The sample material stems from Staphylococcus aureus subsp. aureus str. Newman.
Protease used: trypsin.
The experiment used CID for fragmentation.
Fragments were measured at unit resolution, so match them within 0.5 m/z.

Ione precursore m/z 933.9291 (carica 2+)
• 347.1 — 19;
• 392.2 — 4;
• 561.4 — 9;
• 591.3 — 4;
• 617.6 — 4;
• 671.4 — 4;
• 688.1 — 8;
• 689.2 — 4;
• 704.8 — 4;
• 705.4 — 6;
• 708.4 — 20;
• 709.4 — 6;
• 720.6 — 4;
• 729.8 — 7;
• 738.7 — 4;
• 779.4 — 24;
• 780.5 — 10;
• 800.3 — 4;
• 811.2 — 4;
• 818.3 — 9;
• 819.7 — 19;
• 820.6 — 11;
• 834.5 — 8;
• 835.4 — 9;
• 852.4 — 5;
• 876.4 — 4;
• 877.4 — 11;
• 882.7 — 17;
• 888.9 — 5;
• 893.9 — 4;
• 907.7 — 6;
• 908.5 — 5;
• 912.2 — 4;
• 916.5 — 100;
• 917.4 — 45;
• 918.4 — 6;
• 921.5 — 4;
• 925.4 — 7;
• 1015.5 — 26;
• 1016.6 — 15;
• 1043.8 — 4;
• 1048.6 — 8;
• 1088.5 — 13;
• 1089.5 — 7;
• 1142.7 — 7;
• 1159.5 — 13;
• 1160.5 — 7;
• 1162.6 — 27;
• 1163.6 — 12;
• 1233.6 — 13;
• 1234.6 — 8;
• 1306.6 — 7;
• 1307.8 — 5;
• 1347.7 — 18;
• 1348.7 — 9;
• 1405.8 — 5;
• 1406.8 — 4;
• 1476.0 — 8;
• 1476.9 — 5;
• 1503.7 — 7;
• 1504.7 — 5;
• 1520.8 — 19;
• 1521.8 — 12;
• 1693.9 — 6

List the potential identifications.
NNYQNAFVHAFVDGDR - 99%

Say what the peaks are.
  347.1 y3
  392.2 b3
  561.4 y5
  705.4 b6
  708.4 y6
  709.4 y6 isotope
  779.4 y7
  780.5 y7 isotope
  834.5 b7-H2O
  835.4 b7-NH3
  852.4 b7
  877.4 y15^2+
  916.5 y8
  917.4 y8 isotope
  1015.5 y9
  1016.6 y9 isotope
  1088.5 b9
  1089.5 b9 isotope
  1142.7 b10-NH3
  1159.5 b10
  1160.5 b10 isotope
  1162.6 y10
  1163.6 y10 isotope
  1233.6 y11
  1234.6 y11 isotope
  1306.6 b11
  1307.8 b11 isotope
  1347.7 y12
  1348.7 y12 isotope
  1405.8 b12
  1406.8 b12 isotope
  1503.7 b13-NH3
  1504.7 b13-NH3 isotope
  1520.8 b13
  1521.8 b13 isotope

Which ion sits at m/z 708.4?
mz=708.4; ion=y6; description=the last 6 residues (FVDGDR), charge 1+

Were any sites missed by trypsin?
Count: 0.

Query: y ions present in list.
y3, y5, y6, y7, y8, y9, y10, y11, y12 and y15.